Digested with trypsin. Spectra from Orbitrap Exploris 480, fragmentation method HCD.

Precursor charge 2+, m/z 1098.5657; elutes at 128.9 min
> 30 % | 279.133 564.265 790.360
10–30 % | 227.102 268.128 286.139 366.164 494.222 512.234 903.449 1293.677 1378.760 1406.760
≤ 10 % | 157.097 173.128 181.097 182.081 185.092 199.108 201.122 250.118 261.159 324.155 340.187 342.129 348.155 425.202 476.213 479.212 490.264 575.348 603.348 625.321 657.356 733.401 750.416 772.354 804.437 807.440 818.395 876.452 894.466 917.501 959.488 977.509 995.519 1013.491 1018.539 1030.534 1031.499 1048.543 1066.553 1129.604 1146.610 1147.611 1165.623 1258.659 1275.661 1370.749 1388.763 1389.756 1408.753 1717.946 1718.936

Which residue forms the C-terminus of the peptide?
Y (tyrosine).

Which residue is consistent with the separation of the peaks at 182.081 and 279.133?
Gap of 97.052 observed, consistent with residue mass 97.053 for proline (P).

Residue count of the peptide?
20 residues.

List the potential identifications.
1. LFTQLFGSTAVQIPEPTSPY: very high, 99%

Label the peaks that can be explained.
- internal SP-CO, 157.097
- internal PT-H2O, 181.097
- y1, 182.081
- internal SP, 185.092
- internal PT, 199.108
- internal PE, 227.102
- b2, 261.159
- internal PTS-H2O, 268.128
- y2, 279.133
- internal PTS, 286.139
- internal PEP, 324.155
- internal IPE, 340.187
- y3-H2O, 348.155
- y3, 366.164
- internal PEPT, 425.202
- b4, 490.264
- internal PEPTS, 512.234
- y5, 564.265
- b5, 603.348
- b6, 750.416
- y7-H2O, 772.354
- y7, 790.360
- b7, 807.440
- b8-H2O, 876.452
- b8, 894.466
- y8, 903.449
- b9-H2O, 977.509
- b9, 995.519
- y9-H2O, 1013.491
- y9, 1031.499
- b10-H2O, 1048.543
- b10, 1066.553
- b11-H2O, 1147.611
- b11, 1165.623
- b12-H2O, 1275.661
- b12, 1293.677
- a13, 1378.760
- b13-H2O, 1388.763
- b13-H2O+i, 1389.756
- b13, 1406.760

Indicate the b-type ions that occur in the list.
b2, b4, b5, b6, b7, b8, b9, b10, b11, b12 and b13.

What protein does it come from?
Two-component response regulator transcriptional regulatory protein (RL3705, Q1MCY6, Rhizobium johnstonii), residues 59 to 78 (shared; other genes: 10).

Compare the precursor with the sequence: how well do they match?
From the calculated m/z, 1098.5648, an error of +0.8 ppm follows.